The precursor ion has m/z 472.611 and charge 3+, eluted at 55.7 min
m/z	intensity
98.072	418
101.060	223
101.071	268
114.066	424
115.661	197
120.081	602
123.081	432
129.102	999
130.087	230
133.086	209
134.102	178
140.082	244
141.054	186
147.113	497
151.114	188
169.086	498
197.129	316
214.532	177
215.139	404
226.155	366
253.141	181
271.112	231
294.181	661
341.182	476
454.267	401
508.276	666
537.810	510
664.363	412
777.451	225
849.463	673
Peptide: ELVPKDILDVFK, 99%
Mods: none | Calculated monoisotopic mass: 1414.8072 Da | Matched intensity: 65% | Bonds covered: 6 of 11 | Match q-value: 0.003 | Stretches of unproven order: E1-V3, P4-K5, D6-L8
Peak assignments: 129.102 [y1-H2O] | 849.463 [y7] | 508.276 [y4] | 294.181 [y2] | 120.081 [immonium F] | 537.810 [y9(2+)] | 147.113 [y1] | 341.182 [int(PKD)] | 664.363 [b6-H2O] | 215.139 [a2] | 454.267 [int(PKDI)] | 226.155 [int(PK)] | 197.129 [y3(2+)] | 130.087 [y1-NH3] | 777.451 [b7-H2O]

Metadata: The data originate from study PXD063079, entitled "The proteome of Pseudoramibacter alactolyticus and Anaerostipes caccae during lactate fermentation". Organisms in this study: Anaerostipes caccae and Pseudoramibacter alactolyticus. Sample details: material: cells; time: mid-exponential phase. Enzymatic digestion was performed using trypsin. Spectra were acquired by HCD fragmentation; the instrument was Q Exactive.